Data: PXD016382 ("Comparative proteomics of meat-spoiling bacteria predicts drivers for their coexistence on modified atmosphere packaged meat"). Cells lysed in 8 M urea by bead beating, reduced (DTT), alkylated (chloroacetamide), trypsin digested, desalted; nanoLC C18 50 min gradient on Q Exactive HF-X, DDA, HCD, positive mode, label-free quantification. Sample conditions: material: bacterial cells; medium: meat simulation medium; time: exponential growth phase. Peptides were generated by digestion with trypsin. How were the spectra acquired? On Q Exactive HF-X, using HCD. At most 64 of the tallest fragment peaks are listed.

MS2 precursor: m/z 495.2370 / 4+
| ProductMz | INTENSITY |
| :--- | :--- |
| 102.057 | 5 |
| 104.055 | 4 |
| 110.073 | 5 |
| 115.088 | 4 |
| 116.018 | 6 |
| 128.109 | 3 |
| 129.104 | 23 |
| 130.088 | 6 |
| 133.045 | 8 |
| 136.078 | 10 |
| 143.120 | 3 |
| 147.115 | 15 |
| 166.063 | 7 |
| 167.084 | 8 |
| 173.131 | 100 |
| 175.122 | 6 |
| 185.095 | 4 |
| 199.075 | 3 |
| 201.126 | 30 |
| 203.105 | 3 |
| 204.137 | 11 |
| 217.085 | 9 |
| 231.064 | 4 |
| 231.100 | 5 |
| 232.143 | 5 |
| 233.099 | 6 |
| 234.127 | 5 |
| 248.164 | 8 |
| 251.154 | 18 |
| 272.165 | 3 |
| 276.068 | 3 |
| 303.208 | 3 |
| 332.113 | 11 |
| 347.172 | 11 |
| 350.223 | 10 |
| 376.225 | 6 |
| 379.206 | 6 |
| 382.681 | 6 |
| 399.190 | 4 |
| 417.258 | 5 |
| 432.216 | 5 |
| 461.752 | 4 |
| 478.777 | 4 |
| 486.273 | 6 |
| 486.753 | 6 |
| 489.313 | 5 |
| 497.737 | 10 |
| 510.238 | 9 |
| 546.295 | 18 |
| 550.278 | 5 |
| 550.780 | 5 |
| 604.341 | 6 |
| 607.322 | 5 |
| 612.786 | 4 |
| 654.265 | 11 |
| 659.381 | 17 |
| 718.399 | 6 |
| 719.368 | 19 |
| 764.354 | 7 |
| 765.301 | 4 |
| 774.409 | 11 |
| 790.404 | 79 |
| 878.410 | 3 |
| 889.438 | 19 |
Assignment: IHVYSKPNC[+57.0215]PQC[+57.0215]DMTK (very likely, 90%)
Molecular formula: C83H132N24O26S3 | Theoretical neutral mass: 1976.8907 Da | Precursor mass error: +14.2 ppm | Matched intensity: 21% | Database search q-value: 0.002 | Organism: Carnobacterium divergens | Neutral mass: 1976.919 Da
Marked peaks: 147.115 [y1]; 248.164 [y2]; 379.206 [y3]; 654.265 [y5]; 251.154 [b2]; 350.223 [b3]; 550.278 [b9^2]; 129.104 [y1-H2O]; 130.088 [y1-NH3]; 765.301 [y6-NH3]; 461.752 [b8-NH3^2]; 104.055 [immonium M]; 110.073 [immonium H]; 133.045 [immonium C(cam)]; 136.078 [immonium Y]; 550.780 [b9^2 13C]